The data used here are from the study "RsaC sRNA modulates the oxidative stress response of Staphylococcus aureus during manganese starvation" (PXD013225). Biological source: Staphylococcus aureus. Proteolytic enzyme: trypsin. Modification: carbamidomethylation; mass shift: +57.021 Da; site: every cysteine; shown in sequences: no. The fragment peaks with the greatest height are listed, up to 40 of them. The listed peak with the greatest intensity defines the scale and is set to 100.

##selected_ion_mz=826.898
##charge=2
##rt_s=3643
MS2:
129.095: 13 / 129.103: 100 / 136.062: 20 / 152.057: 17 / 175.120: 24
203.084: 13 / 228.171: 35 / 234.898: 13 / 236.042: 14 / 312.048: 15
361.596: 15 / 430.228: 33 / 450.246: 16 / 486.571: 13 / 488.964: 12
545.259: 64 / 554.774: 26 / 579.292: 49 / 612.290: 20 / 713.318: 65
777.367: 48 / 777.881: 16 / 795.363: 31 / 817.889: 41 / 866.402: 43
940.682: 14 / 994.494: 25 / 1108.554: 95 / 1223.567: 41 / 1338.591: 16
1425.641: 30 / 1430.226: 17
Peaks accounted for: 175.120 is y1; 450.246 is y3; 579.292 is y4; 795.363 is y6; 866.402 is y7; 994.494 is y8; 1108.554 is y9; 554.774 is y9²⁺; 1223.567 is y10; 612.290 is y10²⁺; 1338.591 is y11; 1425.641 is y12; 713.318 is y12²⁺; 777.367 is y13²⁺; 228.171 is b2; 430.228 is b4; 545.259 is b5; 817.889 is precursor-H2O²⁺
Peptide call: VKSDN[Deamidated]NKATDEFQR (confidence 98%)
Theoretical neutral mass: 1651.7802 Da
Cleavages seen: 11 of 13
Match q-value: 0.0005
From protein: Small ribosomal subunit protein bS6 (rpsF, P66595)
Residues: 65-78
Order not shown by the fragments: T9-D10, F12-Q13